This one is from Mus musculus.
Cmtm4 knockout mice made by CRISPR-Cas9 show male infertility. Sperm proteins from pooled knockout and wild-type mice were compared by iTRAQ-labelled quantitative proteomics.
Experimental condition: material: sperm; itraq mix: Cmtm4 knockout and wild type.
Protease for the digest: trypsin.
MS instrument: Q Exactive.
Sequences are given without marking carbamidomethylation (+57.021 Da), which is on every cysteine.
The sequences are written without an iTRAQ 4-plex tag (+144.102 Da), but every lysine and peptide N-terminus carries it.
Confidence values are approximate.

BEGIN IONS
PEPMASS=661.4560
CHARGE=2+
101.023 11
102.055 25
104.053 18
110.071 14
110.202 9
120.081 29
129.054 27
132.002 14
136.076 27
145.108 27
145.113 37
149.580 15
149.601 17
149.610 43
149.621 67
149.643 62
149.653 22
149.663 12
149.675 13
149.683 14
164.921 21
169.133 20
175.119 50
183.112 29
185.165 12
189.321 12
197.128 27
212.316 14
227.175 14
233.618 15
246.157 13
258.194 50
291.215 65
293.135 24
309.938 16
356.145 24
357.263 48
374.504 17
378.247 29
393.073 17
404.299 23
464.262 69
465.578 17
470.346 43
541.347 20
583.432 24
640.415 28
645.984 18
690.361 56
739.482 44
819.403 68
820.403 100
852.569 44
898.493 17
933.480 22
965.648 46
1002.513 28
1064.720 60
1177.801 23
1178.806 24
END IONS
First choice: IVLLVVPVLGR (prob. 99%)
Elemental formula: C61[13C]3H116N15[15N]O13
Theoretical neutral mass: 1320.8979 Da
Precursor error: -0.3 ppm
Protein: B-TFIID TATA-box binding protein associated factor 1 (Btaf1, E9QAE3)
Protein positions: 1183-1193
Protein's organism: Mus musculus
Precursor neutral mass: 1320.897 Da
Termini: one end was not made by the enzyme
Residues whose order the peaks leave open: P7-G10
Interpreted peaks: y_1 175.119, y_5 541.347, y_6 640.415, y_7 739.482, y_8 852.569, y_9 965.648, y_10 1064.720, b_1 258.194, b_2 357.263, b_3 470.346, b_4 583.432, whole tag 145.108